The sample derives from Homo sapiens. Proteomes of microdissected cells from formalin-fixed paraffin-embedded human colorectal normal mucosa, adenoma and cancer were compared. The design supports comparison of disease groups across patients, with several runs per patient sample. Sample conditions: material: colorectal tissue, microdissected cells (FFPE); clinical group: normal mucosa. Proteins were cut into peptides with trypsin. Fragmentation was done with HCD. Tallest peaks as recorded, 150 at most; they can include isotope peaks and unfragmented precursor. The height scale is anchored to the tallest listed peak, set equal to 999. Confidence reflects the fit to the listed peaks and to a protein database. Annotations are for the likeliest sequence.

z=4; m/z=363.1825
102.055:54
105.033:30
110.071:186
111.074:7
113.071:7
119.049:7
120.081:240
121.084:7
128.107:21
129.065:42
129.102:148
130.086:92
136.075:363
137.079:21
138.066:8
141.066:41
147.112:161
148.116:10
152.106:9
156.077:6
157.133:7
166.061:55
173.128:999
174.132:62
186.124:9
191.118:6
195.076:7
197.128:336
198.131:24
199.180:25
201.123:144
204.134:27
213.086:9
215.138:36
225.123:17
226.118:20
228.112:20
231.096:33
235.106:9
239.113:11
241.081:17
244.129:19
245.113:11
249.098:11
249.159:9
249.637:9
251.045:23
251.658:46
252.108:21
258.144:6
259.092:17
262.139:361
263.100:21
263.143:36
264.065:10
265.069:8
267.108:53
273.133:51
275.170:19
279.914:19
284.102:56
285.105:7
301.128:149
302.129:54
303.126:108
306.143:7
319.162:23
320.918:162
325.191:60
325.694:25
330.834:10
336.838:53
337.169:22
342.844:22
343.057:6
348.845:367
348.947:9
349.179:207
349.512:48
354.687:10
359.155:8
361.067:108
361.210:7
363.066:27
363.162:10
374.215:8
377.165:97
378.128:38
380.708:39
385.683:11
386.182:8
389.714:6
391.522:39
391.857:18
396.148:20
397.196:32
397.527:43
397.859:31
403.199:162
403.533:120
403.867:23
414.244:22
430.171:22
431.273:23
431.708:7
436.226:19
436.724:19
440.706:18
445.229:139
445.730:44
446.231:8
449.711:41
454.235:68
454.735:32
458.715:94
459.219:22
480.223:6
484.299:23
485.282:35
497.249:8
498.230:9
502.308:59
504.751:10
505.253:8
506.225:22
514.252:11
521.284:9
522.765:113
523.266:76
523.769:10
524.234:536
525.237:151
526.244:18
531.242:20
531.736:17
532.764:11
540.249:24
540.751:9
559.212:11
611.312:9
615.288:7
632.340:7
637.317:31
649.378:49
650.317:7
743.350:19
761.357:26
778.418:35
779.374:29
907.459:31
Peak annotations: 147.112 (y1+ +K), 204.134 (y2+ +G), 275.170 (y3+ +A), 431.273 (y4+ +R), 502.308 (y5+ +A), 251.658 (y5++), 649.378 (y6+ +F), 325.191 (y6++), 778.418 (y7+ +E), 389.714 (y7++), 907.459 (y8+ +E), 454.235 (y8++), 522.765 (y9++ +H), 348.845 (y9+++), 403.199 (y10+++ +Y), 129.102 (y1-H2O+), 130.086 (y1-NH3+), 186.124 (y2-H2O+), 258.144 (y3-NH3+), 414.244 (y4-NH3+), 485.282 (y5-NH3+), 380.708 (y7-H2O++), 445.229 (y8-H2O++), 514.252 (y9-NH3++), 225.123 (b2-H2O+), 102.055 (a1+), 215.138 (a2+), 396.148 (int(HEE)), 430.171 (int(YHE)), 559.212 (int(YHEE)), 110.071 (imm(H)), 120.081 (imm(F)), 136.075 (imm(Y)), 111.074 (imm(H) 13C), 121.084 (imm(F) 13C), 137.079 (imm(Y) 13C), 148.116 (y1+ 13C), 325.694 (y6++ 13C), 349.179 (y9+++ 13C), 349.512 (y9+++ 13C2), 403.533 (y10+++ 13C), 403.867 (y10+++ 13C2), 445.730 (y8-H2O++ 13C), 446.231 (y8-H2O++ 13C2), 454.735 (y8++ 13C), 523.266 (y9++ 13C), 523.769 (y9++ 13C2)
Putative peptide: ELYHEEFARAGK
Reliability: 0.99
Mods: none
Molecular formula: C65H96N18O20
Monoisotopic mass: 1448.7048 Da
Cleavages seen: 10 of 11
Protein: Scinderin (SCIN, Q9Y6U3)
Location: 4-15
Neutral mass: 1448.701 Da
Stretches of unproven order: E1-L2